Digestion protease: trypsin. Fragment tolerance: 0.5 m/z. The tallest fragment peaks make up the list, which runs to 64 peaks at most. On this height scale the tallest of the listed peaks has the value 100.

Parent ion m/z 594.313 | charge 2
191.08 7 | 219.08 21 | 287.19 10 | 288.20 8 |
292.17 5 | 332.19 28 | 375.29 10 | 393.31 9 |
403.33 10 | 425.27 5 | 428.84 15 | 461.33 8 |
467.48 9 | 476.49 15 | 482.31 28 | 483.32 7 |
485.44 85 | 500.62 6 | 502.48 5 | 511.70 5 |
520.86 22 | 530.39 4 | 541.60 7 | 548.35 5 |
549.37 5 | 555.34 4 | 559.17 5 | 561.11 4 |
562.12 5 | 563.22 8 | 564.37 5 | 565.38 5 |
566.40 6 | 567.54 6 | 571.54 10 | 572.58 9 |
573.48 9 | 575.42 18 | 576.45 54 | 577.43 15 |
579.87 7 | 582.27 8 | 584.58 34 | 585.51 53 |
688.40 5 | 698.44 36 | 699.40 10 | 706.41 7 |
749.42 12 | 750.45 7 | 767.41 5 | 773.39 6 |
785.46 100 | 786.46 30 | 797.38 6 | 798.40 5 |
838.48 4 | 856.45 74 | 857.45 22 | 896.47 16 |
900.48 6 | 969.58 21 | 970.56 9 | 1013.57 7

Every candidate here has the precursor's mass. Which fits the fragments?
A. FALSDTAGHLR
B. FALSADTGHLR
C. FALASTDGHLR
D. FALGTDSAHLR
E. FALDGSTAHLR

C - FALASTDGHLR.

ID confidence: 99%
Assigned peaks: y7 785.46 | y9++ 485.44 | y8 856.45 | p-H2O++ 585.51 | y6 698.44 | y7 iso1 786.46 | b3 332.19 | y4 482.31 | y8 iso1 857.45 | y10++ 520.86 | b2 219.08 | y9 969.58 | y8++ 428.84 | y9-H2O++ 476.49 | b4 403.33 | a4 375.29 | y6 iso1 699.40 | y9 iso1 970.56 | y7++ 393.31 | y2 288.20 | a2 191.08 | b10 1013.57 | b7 706.41 | y4 iso1 483.32 | b9 900.48 | y3 425.27 | y7-H2O 767.41 | b7-H2O 688.40 | y8-H2O 838.48